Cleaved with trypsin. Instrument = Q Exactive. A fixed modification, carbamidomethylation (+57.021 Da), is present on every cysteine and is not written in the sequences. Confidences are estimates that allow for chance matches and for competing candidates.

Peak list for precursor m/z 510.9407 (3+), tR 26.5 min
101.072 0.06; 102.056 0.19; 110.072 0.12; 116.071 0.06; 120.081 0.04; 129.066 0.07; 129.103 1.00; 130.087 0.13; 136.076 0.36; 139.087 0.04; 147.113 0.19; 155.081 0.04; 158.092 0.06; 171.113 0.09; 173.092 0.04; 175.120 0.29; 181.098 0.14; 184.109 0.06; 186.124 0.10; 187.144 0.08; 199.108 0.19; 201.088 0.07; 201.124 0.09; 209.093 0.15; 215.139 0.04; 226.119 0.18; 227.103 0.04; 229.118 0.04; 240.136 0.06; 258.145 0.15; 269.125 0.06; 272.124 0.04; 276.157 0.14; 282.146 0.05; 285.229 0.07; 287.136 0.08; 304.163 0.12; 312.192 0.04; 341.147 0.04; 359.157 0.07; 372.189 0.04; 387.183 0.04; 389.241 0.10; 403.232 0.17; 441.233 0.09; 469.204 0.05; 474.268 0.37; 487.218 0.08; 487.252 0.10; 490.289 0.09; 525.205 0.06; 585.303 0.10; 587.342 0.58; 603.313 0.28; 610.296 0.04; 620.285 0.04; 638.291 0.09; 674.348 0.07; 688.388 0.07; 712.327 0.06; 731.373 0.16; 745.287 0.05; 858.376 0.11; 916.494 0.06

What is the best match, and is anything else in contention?
DKDAGKDLTPTIEK
Estimated confidence: 0.99

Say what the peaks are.
147.113 → y1
276.157 → y2
389.241 → y3
490.289 → y4
587.342 → y5
688.388 → y6
916.494 → y8
359.157 → b3
487.218 → b5
129.103 → y1-H2O
130.087 → y1-NH3
258.145 → y2-H2O
226.119 → b2-H2O
227.103 → b2-NH3
341.147 → b3-H2O
469.204 → b5-H2O
712.327 → b7-H2O
312.192 → internal LTP
372.189 → internal KDAG
441.233 → internal PTIE
102.056 → Imm-E

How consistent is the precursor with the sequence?
The error is +4.3 ppm, given a calculated m/z of 510.9385.

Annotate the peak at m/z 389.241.
The ion observed at m/z 389.241 is y3. It represents the last 3 residues (IEK), charge 1+.